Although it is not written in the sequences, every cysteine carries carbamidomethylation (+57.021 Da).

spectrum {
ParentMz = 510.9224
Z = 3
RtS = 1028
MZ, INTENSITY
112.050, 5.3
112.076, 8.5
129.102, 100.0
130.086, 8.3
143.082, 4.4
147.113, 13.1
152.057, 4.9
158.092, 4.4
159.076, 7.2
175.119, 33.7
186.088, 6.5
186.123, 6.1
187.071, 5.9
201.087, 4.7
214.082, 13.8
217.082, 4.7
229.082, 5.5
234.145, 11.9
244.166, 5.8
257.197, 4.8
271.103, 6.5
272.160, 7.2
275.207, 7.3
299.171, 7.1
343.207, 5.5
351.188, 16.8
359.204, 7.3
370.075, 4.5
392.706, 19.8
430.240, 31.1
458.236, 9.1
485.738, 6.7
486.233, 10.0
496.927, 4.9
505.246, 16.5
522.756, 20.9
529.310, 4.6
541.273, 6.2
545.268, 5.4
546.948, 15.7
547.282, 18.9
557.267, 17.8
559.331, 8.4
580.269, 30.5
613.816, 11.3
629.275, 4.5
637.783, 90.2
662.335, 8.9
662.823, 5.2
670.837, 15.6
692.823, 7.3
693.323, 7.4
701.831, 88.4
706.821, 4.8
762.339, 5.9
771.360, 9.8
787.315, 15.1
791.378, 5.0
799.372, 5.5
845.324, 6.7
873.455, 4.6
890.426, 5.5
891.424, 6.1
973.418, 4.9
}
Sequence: KKDDEVDRDAPSR, confident
Mods: none; Molecular formula: C61H103N21O25; Theoretical neutral mass: 1529.7434 Da; Explained intensity: 58%; Bonds covered: 10 of 12; Measured neutral mass: 1529.745 Da; Stretches of unproven order: V6-D7, P11-S12
Peaks accounted for: b2(2+) (129.102), y1-NH3 (158.092), internal DA-CO (159.076), y1 (175.119), internal DA (187.071), b2 (257.197), y6(2+) (351.188), y3 (359.204), y4 (430.240), y8(2+) (458.236), precursor-NH3(3+) (505.246), y9(2+) (522.756), y5 (545.268), y10(2+) (580.269), y11-NH3(2+) (629.275), y11(2+) (637.783), y12-H2O(2+) (692.823), y12-NH3(2+) (693.323), y12(2+) (701.831), y7-NH3 (799.372)
Looks chimeric with: REEAAVDAQQQKR/3 at m/z 510.27, with b4 (486.233), b5 (557.267), y4 (559.331), b7 (771.360), y7 (873.455)

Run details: The biological material was derived from Homo sapiens. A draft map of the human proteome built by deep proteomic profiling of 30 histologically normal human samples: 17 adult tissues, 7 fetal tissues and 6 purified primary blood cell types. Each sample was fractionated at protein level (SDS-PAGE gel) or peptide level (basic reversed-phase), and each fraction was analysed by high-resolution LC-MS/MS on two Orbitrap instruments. Sample details: clinical group: histologically normal; time: adult; material: frontal cortex; extract: basic reversed-phase peptide fractionation; method: basic reversed-phase fractionation, LTQ Orbitrap Elite; fraction: 01. Proteins were cut into peptides with trypsin. Fragmentation | HCD.